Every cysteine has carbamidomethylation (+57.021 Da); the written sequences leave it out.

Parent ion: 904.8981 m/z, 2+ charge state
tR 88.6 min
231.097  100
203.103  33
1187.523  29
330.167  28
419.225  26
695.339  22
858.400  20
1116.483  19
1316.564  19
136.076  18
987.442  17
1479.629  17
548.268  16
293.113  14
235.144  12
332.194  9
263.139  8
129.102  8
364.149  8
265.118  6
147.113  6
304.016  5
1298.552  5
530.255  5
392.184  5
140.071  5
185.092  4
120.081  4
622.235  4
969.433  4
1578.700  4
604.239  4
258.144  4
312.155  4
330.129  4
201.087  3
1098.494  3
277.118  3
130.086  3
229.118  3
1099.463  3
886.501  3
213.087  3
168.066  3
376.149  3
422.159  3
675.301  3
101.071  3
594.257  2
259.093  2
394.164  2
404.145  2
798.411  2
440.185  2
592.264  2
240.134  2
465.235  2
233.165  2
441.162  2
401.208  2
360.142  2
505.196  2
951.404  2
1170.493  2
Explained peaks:
  147.113 y1
  332.194 y3
  419.225 y4
  548.268 y5
  695.339 y6
  858.400 y7
  987.442 y8
  1116.483 y9
  1187.523 y10
  1316.564 y11
  1479.629 y12
  1578.700 y13
  231.097 b2
  330.167 b3
  951.404 b8
  129.102 y1-H2O
  130.086 y1-NH3
  258.144 y2-NH3
  530.255 y5-H2O
  969.433 y8-H2O
  1099.463 y9-NH3
  1170.493 y10-NH3
  1298.552 y11-H2O
  213.087 b2-H2O
  312.155 b3-H2O
  675.301 b6-H2O
  203.103 a2
  201.087 int EA
  229.118 int EV
  235.144 int VY-CO
  259.093 int EE
  263.139 int VY
  265.118 int YE-CO
  277.118 int FE
  293.113 int YE
  330.129 int EAE
  364.149 int YEA
  392.184 int EVY
  404.145 int EEY-H2O
  422.159 int EEY
  440.185 int EYF
  101.071 imm Q
  120.081 imm F
  136.076 imm Y
Possible sequences:
1. TEVYEAEEYFESGQK [99%]
Elemental formula: C80H113N17O31 | Precursor mass error: +1.6 ppm | Explained intensity: 90% | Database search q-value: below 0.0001 | Protein: Adenylosuccinate lyase (purB, A0AAI8QGG5) | Protein positions: 246-260 | Protein's organism: Helicobacter cinaedi | Precursor neutral mass: 1807.782 Da

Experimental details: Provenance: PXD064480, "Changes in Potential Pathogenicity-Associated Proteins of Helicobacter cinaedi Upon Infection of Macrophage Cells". Source species: Helicobacter cinaedi CCUG 18818 = ATCC BAA-847. For digestion, trypsin was used. Instrument used: Q Exactive HF.